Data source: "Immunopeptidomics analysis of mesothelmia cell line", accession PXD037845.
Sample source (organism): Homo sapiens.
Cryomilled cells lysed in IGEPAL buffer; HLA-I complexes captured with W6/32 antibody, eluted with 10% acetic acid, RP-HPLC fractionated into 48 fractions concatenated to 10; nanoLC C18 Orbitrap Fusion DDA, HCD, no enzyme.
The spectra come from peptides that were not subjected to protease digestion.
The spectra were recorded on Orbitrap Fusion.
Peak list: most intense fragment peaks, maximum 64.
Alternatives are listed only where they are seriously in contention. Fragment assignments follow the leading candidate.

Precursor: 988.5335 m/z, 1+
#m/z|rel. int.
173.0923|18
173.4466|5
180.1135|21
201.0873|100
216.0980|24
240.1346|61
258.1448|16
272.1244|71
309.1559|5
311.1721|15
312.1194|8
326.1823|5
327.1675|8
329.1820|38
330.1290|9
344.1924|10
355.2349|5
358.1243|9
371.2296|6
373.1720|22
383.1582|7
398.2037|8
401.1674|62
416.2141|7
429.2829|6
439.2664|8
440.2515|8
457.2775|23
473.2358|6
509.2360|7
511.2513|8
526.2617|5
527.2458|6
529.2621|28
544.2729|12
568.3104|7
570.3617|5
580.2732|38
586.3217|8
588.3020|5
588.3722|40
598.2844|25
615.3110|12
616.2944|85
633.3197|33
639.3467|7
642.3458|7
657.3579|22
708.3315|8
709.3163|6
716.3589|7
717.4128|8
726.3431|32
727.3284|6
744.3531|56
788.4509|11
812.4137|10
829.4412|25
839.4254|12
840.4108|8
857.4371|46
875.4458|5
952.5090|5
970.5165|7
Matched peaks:
173.0923 → a2
201.0873 → b2
216.0980 → int SQ
240.1346 → int EK-H2O
258.1448 → int EK
272.1244 → b3
311.1721 → int AEK-H2O
312.1194 → int EAE-H2O
326.1823 → int KSQ-H2O
329.1820 → int AEK
330.1290 → int EAE
344.1924 → int KSQ
355.2349 → y3-H2O
373.1720 → a4
383.1582 → b4-H2O
401.1674 → b4
416.2141 → int AEKS
457.2775 → int KSQL
473.2358 → int EKSQ
511.2513 → b5-H2O
529.2621 → b5
570.3617 → y5-H2O
588.3020 → a6
588.3722 → y5
598.2844 → b6-H2O
616.2944 → b6
716.3589 → a7
717.4128 → y6
726.3431 → b7-H2O
727.3284 → b7-NH3
744.3531 → b7
788.4509 → y7
829.4412 → a8
839.4254 → b8-H2O
840.4108 → b8-NH3
857.4371 → b8
970.5165 → precursor-H2O
Candidate: AEAEKSQLI
Probability correct: 99%
Molecular formula: C42H73N11O16
Mass error: +2.6 ppm
Protein match: Flotillin-1 (FLOT1, O75955)
Protein positions: 298-306
Organism: Homo sapiens
Neutral mass: 987.526 Da